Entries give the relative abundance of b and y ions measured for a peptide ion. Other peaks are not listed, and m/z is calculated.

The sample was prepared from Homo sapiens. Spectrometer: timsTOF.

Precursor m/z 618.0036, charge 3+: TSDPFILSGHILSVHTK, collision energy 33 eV
(571.320; 999) <y5>
(652.888; 702) <y12++>
(934.547; 575) <y8>
(596.346; 527) <y11++>
(539.804; 412) <y10++>
(467.777; 394) <y8++>
(774.948; 394) <y14++>
(832.462; 363) <y15++>
(875.978; 363) <y16++>
(797.488; 321) <y7>
(726.422; 254) <y13++>
(1191.684; 254) <y11>
(684.404; 206) <y6>
(1078.600; 176) <y10>
(484.288; 151) <y4>

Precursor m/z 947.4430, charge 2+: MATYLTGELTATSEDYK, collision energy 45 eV
(1213.558; 999) <y11>
(641.278; 740) <y5>
(914.410; 629) <y8>
(304.133; 621) <b3>
(554.246; 577) <y4>
(742.325; 540) <y6>
(867.392; 525) <b8>
(467.196; 444) <b4>
(1314.606; 422) <y12>
(1027.494; 392) <y9>
(681.328; 377) <b6>
(425.203; 296) <y3>
(580.280; 244) <b5>
(813.362; 244) <y7>
(980.476; 81) <b9>

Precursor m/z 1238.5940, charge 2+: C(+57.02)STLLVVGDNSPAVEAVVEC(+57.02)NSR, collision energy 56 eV
(830.444; 999) <b8>
(376.194; 743) <y3>
(665.267; 627) <y5>
(863.404; 596) <y7>
(764.336; 581) <y6>
(575.286; 573) <b5>
(934.441; 542) <y8>
(462.202; 534) <b4>
(674.354; 496) <b6>
(1314.636; 325) <b13>
(536.225; 310) <y4>
(1703.765; 170) <y16>
(773.423; 155) <b7>

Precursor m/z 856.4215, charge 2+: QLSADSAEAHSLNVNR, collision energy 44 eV
(515.246; 999) <b5>
(910.485; 859) <y8>
(502.273; 710) <y4>
(1312.624; 614) <y12>
(702.389; 473) <y6>
(839.448; 412) <y7>
(1383.661; 105) <y13>

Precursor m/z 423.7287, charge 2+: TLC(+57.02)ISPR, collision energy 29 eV
(472.288; 999) <y4>
(632.318; 853) <y5>
(359.204; 552) <y3>
(272.172; 484) <y2>
(375.170; 354) <b3>
(745.403; 312) <y6>

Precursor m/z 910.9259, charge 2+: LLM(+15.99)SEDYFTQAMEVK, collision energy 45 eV
(506.264; 999) <y4>
(953.476; 905) <y8>
(374.211; 833) <b3>
(577.301; 759) <y5>
(1116.539; 645) <y9>
(1447.641; 468) <y12>
(705.312; 364) <b6>
(806.408; 208) <y7>
(1360.609; 94) <y11>